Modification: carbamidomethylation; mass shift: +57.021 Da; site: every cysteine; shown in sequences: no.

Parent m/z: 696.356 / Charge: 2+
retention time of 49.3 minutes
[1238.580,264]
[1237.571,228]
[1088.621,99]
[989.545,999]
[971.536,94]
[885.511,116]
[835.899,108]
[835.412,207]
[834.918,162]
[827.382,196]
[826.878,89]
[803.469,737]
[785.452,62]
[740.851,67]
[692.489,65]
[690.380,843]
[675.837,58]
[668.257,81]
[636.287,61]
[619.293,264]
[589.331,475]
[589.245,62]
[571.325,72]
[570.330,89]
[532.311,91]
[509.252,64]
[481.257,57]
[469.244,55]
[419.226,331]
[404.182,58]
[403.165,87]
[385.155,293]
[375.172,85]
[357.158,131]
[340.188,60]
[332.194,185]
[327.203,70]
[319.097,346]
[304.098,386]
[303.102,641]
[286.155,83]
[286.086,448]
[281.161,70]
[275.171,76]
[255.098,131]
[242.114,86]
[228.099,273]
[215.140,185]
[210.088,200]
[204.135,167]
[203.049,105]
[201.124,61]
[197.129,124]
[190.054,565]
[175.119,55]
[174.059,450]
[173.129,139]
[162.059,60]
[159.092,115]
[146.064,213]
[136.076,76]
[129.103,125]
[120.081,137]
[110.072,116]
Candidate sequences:
* (ac)-CTVWLTGLSGAGK (0.99)
Modifications: acetylation on the N-terminus; Formula: C61H98N16O19S; Cleavages seen: 11 of 12; Residues whose order the peaks leave open: G12-K13
Fragment matches:
204.135 y2
275.171 y3
332.194 y4
419.226 y5
532.311 y6
589.331 y7
690.380 y8
803.469 y9
989.545 y10
1088.621 y11
203.049 b1
304.098 b2
403.165 b3
589.245 b4
129.103 y1-H2O
571.325 y7-H2O
785.452 y9-H2O
971.536 y10-H2O
286.086 b2-H2O
385.155 b3-H2O
375.172 a3
173.129 internal TV-CO
197.129 internal LT-H2O
201.124 internal TV
215.140 internal LT
286.155 internal VW
159.092 Imm-W

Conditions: The origin of the sample is Homo sapiens. Fragmentation = HCD.